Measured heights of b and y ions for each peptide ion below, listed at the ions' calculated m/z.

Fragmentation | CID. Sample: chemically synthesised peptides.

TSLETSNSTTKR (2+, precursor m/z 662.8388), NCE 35
```text
894.464|100 y8
568.799|100 y10 2+
592.341|82 y5
793.416|60 y7
1023.507|39 y9
706.384|37 y6
612.315|34 y11 2+
447.736|26 y8 2+
512.257|17 y9 2+
431.214|17 b4
303.214|16 y2
505.309|14 y4
532.261|12 b5
619.293|11 b6
1136.591|8 y10
404.262|8 y3
921.416|5 b9
302.171|4 b3
1150.559|3 b11
353.696|3 y6 2+
397.212|2 y7 2+
189.087|2 b2
820.368|2 b8
733.336|1 b7
1022.464|1 b10
1223.623|1 y11
```

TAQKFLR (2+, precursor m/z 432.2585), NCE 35
```text
563.366|100 y4
691.425|82 y5
381.735|77 y6 2+
346.216|51 y5 2+
175.119|38 y1
288.203|27 y2
173.092|26 b2
689.398|22 b6
301.151|21 b3
576.314|18 b5
435.271|16 y3
345.203|14 b6 2+
282.187|4 y4 2+
215.126|3 b4 2+
762.462|1 y6
```

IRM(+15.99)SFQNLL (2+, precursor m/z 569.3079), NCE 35
```text
503.761|100 b8 2+
504.260|100 b4
447.219|21 b7 2+
512.766|12 y8 2+
893.430|10 b7
779.387|10 b6
868.423|6 y7
487.287|5 y4
651.328|4 b5
245.186|4 y2
270.192|4 b2
359.229|3 y3
1006.514|2 b8
417.228|2 b3
721.388|1 y6
634.356|1 y5
1024.524|1 y8
326.168|1 b5 2+
390.197|1 b6 2+
```

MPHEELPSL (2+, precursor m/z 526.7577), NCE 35
```text
737.329|100 b6
316.187|74 y3
461.210|45 b8 2+
461.237|45 y8 2+
417.694|21 b7 2+
921.413|14 b8
921.468|14 y8
219.134|11 y2
834.381|8 b7
624.245|8 b5
429.271|8 y4
495.202|3 b4
824.415|2 y7
229.101|1 b2
366.159|1 b3
412.711|1 y7 2+
687.356|1 y6
369.168|1 b6 2+
558.313|1 y5
312.626|1 b5 2+
248.105|1 b4 2+
```

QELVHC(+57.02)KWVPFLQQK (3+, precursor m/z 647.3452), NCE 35
```text
760.435|100 y6
639.327|35 b10 2+
380.721|30 y6 2+
590.800|29 b9 2+
516.314|16 y4
735.887|14 y11 2+
859.504|9 y7
667.358|9 y10 2+
1045.583|8 y8
841.964|8 y13 2+
785.422|8 y12 2+
607.320|7 b5
587.343|7 y9 2+
541.266|7 b8 2+
906.485|6 y14 2+
833.432|5 b13 2+
258.108|5 b2
663.382|5 y5
712.861|4 b11 2+
767.350|4 b6
448.226|3 b7 2+
371.193|3 b3
1180.593|3 b9
403.230|3 y3
895.445|3 b7
769.403|3 b12 2+
430.255|2 y7 2+
275.171|2 y2
470.261|2 b4
332.195|1 y5 2+
384.179|1 b6 2+
1081.525|1 b8
1173.678|1 y9
304.164|1 b5 2+
202.119|1 y3 2+
1333.708|1 y10
```

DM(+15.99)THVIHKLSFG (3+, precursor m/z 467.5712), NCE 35
```text
569.822|100 y10 2+
423.224|62 y4
519.298|38 y9 2+
450.769|37 y8 2+
401.235|30 y7 2+
688.378|25 y6
551.319|22 y5
344.692|18 y6 2+
425.697|18 b7 2+
663.337|16 b11 2+
263.070|15 b2
600.245|12 b5
546.287|9 b9 2+
589.803|9 b10 2+
501.176|9 b4
223.108|8 y2
713.329|7 b6
364.117|7 b3
801.462|7 y7
310.140|7 y3
357.168|7 b6 2+
300.626|6 b5 2+
251.092|5 b4 2+
900.530|4 y8
643.340|4 y11 2+
276.163|2 y5 2+
850.388|1 b7
```

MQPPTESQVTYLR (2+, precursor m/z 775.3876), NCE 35
```text
1290.669|100 y11
260.106|17 b2
1193.616|10 y10
709.867|9 y12 2+
684.302|9 b6
866.473|8 y7
498.261|8 y8 2+
1375.656|7 b12
552.314|7 y4
998.461|6 b9
651.382|4 y5
451.266|4 y3
555.260|3 b5
1099.509|3 b10
1262.572|2 b11
288.203|2 y2
995.516|2 y8
357.159|1 b3
899.393|1 b8
597.312|1 y10 2+
1096.563|1 y9
454.212|1 b4
390.224|1 y6 2+
779.441|1 y6
```

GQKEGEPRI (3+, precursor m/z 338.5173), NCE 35
```text
385.256|100 y3
414.732|100 y7 2+
315.148|45 b6 2+
193.132|20 y3 2+
288.203|18 y2
441.725|15 b8 2+
186.087|15 b2
443.225|14 b4
314.182|8 b3
222.116|7 b4 2+
132.102|4 y1
286.164|3 y5 2+
629.289|3 b6
571.320|2 y5
478.762|2 y8 2+
500.246|2 b5
350.685|2 y6 2+
250.627|2 b5 2+
514.298|1 y4
700.362|1 y6
363.674|1 b7 2+
```

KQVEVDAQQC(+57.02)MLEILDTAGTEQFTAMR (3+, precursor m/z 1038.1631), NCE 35
```text
1001.485|100 b17 2+
983.461|86 y8
1404.165|83 b25 2+
1026.521|80 b9
950.961|72 b16 2+
882.414|70 y7
753.371|63 y6
1318.123|60 b23 2+
1244.588|55 b22 2+
1368.646|53 b24 2+
1111.520|51 y10
893.447|49 b15 2+
1065.514|45 b19 2+
1180.559|40 b21 2+
1327.595|37 y12
625.313|33 y5
1172.042|33 y20 2+
478.244|26 y4
963.969|25 y17 2+
1212.568|22 y11
1116.038|22 b20 2+
377.189|21 y6 2+
377.197|21 y3
777.385|20 y14 2+
699.367|20 b6
898.448|19 y16 2+
898.463|19 b8
770.404|15 b7
715.842|15 b12 2+
1186.552|15 b10
584.340|14 b5
1108.013|12 y19 2+
556.264|11 y10 2+
1430.677|11 b12
1207.561|11 y21 2+
1440.679|10 y13
1314.609|9 y23 2+
1900.914|9 b16
1553.763|8 y14
1559.719|8 b13
780.363|8 b13 2+
659.300|8 b11 2+
720.843|7 y13 2+
1428.664|5 y25 2+
1265.075|5 y22 2+
485.272|5 b4
664.301|5 y12 2+
1672.803|5 b14
492.234|5 y8 2+
356.229|4 b3
1682.805|4 y15
306.159|4 y2
606.788|3 y11 2+
1785.887|3 b15
1492.694|3 y26 2+
1926.930|2 y17
1040.483|2 y9
313.160|1 y5 2+
350.187|1 b6 2+
```

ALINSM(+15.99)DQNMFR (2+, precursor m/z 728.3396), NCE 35
```text
636.279|100 y10 2+
1158.467|93 y9
1044.424|75 y8
579.737|56 y9 2+
810.356|46 y6
322.187|43 y2
567.271|39 y4
695.329|32 y5
957.392|31 y7
1134.492|30 b10
453.228|30 y3
1281.560|18 b11
1003.451|16 b9
761.350|13 b7
298.213|13 b3
692.821|13 y11 2+
412.255|12 b4
889.408|10 b8
646.323|10 b6
522.716|8 y8 2+
1271.551|8 y10
499.287|6 b5
479.199|2 y7 2+
```

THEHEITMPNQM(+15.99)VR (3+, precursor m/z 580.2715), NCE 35
```text
380.692|100 y6 2+
760.377|81 y6
490.219|63 b8 2+
979.430|33 b8
424.698|30 b7 2+
446.212|16 y7 2+
848.390|13 b7
374.175|11 b6 2+
549.281|10 y4
747.342|9 b6
663.324|8 y5
538.745|7 b9 2+
891.418|7 y7
496.736|6 y8 2+
992.465|5 y8
733.314|5 b12 2+
659.796|4 b11 2+
634.258|4 b5
782.848|4 b13 2+
505.215|3 b4
553.278|3 y9 2+
750.850|3 y12 2+
421.223|2 y3
317.633|2 b5 2+
239.114|2 b2
275.144|1 y4 2+
274.187|1 y2
686.329|1 y11 2+
595.767|1 b10 2+
175.119|1 y1
617.800|1 y10 2+
332.166|1 y5 2+
368.156|1 b3
211.115|1 y3 2+
819.380|1 y13 2+
253.111|1 b4 2+
1105.549|1 y9
1234.592|1 y10
1190.526|1 b10
```